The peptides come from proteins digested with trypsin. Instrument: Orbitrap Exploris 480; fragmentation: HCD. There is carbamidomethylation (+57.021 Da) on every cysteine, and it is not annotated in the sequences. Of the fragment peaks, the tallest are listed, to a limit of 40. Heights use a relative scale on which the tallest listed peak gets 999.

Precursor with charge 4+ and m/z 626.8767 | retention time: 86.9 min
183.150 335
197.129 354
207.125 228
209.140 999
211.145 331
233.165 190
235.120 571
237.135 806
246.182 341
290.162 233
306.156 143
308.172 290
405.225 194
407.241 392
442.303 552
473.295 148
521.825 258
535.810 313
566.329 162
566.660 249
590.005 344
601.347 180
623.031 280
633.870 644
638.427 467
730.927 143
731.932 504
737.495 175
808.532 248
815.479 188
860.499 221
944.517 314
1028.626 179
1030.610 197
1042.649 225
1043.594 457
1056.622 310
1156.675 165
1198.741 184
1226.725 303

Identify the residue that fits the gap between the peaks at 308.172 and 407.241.
Delta = 99.069; match: valine (V) (residue mass 99.068).

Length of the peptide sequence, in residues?
Residues: 24.

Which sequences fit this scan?
1. HVAVPVDRPVPVPVPHAVPVPVVK (confidence 99%)

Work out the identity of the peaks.
197.129 int VP
207.125 int PH-CO
209.140 a2
235.120 int PH
237.135 b2
246.182 y2
290.162 b3-H2O
306.156 int PHA
308.172 b3
405.225 int VPHA
407.241 b4
442.303 y4
473.295 y9²⁺
521.825 y10²⁺
535.810 b10²⁺
566.329 b16³⁺
566.660 b16³⁺ isotope
590.005 b17³⁺
601.347 int PVPHAV
623.031 b18³⁺
633.870 b12²⁺
638.427 y6
731.932 b14²⁺
737.495 y7
808.532 y8
1042.649 y10